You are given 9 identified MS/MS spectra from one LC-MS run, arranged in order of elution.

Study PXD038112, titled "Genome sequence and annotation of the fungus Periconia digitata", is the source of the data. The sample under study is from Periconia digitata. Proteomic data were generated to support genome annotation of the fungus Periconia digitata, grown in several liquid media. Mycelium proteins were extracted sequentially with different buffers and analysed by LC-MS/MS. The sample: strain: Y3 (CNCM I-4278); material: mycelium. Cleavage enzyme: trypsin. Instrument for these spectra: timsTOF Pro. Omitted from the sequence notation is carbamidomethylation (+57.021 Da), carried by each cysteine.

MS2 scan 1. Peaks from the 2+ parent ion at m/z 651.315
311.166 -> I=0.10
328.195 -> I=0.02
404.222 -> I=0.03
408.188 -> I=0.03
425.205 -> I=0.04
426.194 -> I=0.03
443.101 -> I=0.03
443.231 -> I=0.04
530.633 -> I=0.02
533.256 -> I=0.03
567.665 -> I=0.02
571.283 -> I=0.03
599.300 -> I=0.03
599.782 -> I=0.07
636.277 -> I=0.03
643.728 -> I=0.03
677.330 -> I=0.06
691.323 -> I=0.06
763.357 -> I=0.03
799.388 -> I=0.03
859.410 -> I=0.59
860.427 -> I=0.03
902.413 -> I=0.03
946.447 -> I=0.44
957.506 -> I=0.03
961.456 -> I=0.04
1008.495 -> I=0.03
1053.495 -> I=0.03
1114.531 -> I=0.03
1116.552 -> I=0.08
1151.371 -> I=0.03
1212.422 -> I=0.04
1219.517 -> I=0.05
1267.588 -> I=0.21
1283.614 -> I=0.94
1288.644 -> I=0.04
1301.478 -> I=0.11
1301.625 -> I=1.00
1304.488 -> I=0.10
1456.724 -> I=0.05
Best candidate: QGGISPAGTEAGKE (0.90)
Mods: none; Protein's organism: Periconia digitata; Order not fixed by the main ion series: Q1-G2, G3-I4, P6-A7, G8-T9, A11-E14
Peak annotations: 404.222 [y4], 426.194 [b5-NH3], 443.231 [b5], 533.256 [y5], 691.323 [y7], 859.410 [y9], 946.447 [y10], 1116.552 [y12], 1301.625 [p]

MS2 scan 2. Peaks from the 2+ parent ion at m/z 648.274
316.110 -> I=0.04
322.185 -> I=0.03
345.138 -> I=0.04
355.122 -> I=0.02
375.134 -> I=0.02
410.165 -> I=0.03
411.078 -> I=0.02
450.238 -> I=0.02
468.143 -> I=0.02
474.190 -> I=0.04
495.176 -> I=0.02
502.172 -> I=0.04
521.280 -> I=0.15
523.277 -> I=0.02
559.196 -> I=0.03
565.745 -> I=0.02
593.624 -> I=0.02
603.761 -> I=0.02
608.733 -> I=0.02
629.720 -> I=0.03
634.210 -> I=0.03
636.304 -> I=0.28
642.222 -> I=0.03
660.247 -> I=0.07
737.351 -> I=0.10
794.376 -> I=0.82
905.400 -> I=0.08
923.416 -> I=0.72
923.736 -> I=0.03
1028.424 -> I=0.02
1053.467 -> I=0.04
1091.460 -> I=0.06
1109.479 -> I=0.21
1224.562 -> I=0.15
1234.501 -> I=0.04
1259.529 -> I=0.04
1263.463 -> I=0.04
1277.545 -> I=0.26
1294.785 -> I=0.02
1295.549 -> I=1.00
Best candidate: ADGEEGTDAQFR (0.99)
Mods: none; Protein's organism: Periconia digitata; Order not fixed by the main ion series: A1-D2, G3-E4, F11-R12
Peak annotations: 316.110 [GEE internal], 322.185 [y2], 345.138 [GTDA internal], 355.122 [b4-H2O], 450.238 [y3], 502.172 [b5], 521.280 [y4], 559.196 [b6], 636.304 [y5], 660.247 [b7], 737.351 [y6], 794.376 [y7], 905.400 [y8-H2O], 923.416 [y8], 1091.460 [y10-H2O], 1109.479 [y10], 1295.549 [p]

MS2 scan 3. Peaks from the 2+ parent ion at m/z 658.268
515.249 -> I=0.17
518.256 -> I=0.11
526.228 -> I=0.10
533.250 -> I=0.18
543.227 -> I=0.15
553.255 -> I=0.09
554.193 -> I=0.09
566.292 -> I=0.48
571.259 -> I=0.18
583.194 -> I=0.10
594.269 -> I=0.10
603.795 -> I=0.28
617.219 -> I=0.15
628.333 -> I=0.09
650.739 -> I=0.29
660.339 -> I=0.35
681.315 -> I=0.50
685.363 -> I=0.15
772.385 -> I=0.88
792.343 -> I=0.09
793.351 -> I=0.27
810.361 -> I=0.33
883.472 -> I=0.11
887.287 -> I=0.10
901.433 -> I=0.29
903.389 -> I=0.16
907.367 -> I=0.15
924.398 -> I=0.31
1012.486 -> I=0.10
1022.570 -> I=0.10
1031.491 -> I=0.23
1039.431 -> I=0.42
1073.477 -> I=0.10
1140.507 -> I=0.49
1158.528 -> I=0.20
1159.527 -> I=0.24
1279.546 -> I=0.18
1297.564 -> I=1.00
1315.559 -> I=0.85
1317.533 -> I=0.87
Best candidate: EFDNEDGYQAK (0.99)
Mods: none; Protein's organism: Periconia digitata; Order not fixed by the main ion series: E1-F2, G7-K11
Peak annotations: 566.292 [y5], 617.219 [b5-H2O], 681.315 [y6], 792.343 [y7-H2O], 810.361 [y7], 924.398 [y8], 1039.431 [y9]

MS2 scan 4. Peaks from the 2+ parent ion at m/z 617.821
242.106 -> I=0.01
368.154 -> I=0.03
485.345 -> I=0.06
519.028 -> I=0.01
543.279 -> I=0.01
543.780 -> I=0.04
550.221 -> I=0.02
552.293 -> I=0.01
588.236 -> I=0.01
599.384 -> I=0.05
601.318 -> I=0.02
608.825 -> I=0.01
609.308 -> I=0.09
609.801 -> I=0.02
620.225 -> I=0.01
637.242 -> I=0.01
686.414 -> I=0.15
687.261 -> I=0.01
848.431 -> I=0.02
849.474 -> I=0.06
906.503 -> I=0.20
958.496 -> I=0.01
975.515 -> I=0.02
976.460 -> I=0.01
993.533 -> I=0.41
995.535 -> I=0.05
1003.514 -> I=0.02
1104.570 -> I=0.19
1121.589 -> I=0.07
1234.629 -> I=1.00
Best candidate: [Acetyl]-AQSGYSNPLKK (0.99)
Mods: acetylation on the N-terminus; Protein's organism: Periconia digitata; Order not fixed by the main ion series: P8-K11
Peak annotations: 368.154 [b4-H2O], 485.345 [y4], 552.293 [y10-H2O 2+], 599.384 [y5], 608.825 [p-H2O 2+], 609.308 [p-NH3 2+], 686.414 [y6], 849.474 [y7], 906.503 [y8], 975.515 [y9-H2O], 993.533 [y9], 1104.570 [y10-NH3], 1121.589 [y10], 1234.629 [p]

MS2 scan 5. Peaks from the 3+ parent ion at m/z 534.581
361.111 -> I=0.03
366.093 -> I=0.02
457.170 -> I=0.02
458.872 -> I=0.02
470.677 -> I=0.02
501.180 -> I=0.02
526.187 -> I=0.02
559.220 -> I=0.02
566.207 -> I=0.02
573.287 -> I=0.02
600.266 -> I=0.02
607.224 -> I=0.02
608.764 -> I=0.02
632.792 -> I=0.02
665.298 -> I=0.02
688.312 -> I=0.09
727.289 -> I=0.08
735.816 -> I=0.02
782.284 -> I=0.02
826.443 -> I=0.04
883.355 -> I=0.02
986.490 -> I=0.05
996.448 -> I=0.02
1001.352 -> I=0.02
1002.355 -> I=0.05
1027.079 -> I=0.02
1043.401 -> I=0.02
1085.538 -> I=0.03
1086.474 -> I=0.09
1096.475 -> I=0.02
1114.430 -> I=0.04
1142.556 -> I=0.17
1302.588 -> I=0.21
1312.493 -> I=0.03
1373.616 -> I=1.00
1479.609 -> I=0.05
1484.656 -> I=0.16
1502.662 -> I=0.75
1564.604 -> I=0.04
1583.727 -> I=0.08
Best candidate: VEACGVCHSDNLLK (0.99)
Mods: only the fixed ones; Protein's organism: Periconia digitata; Order not fixed by the main ion series: V6-C7, H8-K14
Peak annotations: 826.443 [y7], 1085.538 [y9], 1142.556 [y10], 1302.588 [y11], 1373.616 [y12], 1484.656 [y13-H2O], 1502.662 [y13]

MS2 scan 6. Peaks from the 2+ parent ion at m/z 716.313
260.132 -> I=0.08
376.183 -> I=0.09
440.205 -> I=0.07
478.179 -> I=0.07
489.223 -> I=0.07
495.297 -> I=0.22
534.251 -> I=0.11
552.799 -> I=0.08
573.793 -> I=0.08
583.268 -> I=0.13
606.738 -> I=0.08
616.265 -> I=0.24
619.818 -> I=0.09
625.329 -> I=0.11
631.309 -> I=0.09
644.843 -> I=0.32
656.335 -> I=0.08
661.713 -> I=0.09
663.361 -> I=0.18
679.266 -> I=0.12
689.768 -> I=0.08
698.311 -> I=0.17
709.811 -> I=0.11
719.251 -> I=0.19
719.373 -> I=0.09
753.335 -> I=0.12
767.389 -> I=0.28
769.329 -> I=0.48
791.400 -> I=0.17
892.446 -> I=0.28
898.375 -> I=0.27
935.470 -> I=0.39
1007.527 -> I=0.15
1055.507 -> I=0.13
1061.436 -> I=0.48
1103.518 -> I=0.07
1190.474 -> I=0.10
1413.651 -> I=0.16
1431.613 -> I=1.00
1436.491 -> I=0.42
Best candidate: AGLEYEGEFDSSK (0.90)
Mods: none; Protein's organism: Periconia digitata; Order not fixed by the main ion series: A1-L3, G7-E8, F9-K13
Peak annotations: 534.251 [b5], 583.268 [y5], 769.329 [y7], 898.375 [y8], 1061.436 [y9], 1190.474 [y10], 1431.613 [p]

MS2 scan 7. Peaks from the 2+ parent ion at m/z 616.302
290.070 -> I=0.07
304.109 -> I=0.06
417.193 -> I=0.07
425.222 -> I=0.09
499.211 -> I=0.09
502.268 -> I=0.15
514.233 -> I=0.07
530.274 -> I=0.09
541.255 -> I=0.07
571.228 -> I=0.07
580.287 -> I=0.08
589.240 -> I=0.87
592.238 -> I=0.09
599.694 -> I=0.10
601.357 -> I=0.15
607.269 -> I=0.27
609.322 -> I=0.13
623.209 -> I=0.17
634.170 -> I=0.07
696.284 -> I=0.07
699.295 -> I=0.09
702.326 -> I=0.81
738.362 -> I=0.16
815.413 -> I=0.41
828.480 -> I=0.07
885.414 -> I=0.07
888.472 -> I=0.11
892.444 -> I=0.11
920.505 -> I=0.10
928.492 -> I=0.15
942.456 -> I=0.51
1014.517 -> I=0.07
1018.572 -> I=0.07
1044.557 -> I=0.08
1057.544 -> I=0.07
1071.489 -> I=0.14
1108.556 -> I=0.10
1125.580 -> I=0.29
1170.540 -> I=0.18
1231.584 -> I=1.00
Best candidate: SSELLLPDDDK (0.99)
Mods: none; Protein's organism: Periconia digitata; Order not fixed by the main ion series: P7-K11
Peak annotations: 304.109 [b3], 417.193 [b4], 530.274 [b5], 571.228 [y5-H2O], 589.240 [y5], 702.326 [y6], 815.413 [y7], 928.492 [y8], 1057.544 [y9]

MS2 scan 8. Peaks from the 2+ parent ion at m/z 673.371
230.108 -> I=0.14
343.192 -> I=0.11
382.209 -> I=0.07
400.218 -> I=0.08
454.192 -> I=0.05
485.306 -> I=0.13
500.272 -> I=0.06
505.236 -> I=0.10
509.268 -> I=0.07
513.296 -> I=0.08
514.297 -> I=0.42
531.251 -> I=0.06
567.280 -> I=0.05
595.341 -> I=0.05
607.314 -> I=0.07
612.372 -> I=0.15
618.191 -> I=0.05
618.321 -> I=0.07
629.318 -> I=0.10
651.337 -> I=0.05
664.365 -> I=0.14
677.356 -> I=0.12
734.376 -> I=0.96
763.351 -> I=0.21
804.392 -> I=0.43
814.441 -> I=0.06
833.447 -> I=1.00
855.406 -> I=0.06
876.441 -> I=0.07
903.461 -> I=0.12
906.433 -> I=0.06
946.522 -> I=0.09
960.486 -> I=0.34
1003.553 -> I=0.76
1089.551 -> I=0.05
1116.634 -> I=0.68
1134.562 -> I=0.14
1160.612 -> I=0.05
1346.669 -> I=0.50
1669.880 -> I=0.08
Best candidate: TQIGLVGYPNVGK (0.99)
Mods: none; Protein's organism: Periconia digitata; Order not fixed by the main ion series: T1-Q2, P9-K13
Peak annotations: 230.108 [b2], 343.192 [b3], 382.209 [b4-H2O], 400.218 [b4], 485.306 [a5], 513.296 [b5], 514.297 [y5], 595.341 [b6-NH3], 612.372 [b6], 664.365 [p-H2O 2+], 677.356 [y6], 734.376 [y7], 814.441 [b8-H2O], 833.447 [y8], 946.522 [y9], 1003.553 [y10], 1116.634 [y11]

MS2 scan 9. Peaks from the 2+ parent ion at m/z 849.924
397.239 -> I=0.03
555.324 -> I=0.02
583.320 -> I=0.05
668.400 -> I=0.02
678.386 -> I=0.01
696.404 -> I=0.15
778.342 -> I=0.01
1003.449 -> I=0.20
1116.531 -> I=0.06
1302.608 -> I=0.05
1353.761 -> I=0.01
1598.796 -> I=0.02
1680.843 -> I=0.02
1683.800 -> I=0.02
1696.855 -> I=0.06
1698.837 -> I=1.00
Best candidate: TPVVWLPQDEAGVCK (0.90)
Mods: only the fixed ones; Protein's organism: Periconia digitata; Order not fixed by the main ion series: T1-V4, P7-Q8, D9-K15
Peak annotations: 397.239 [b4], 555.324 [a5], 583.320 [b5], 696.404 [b6], 778.342 [y7], 1003.449 [y9], 1116.531 [y10], 1302.608 [y11], 1698.837 [p]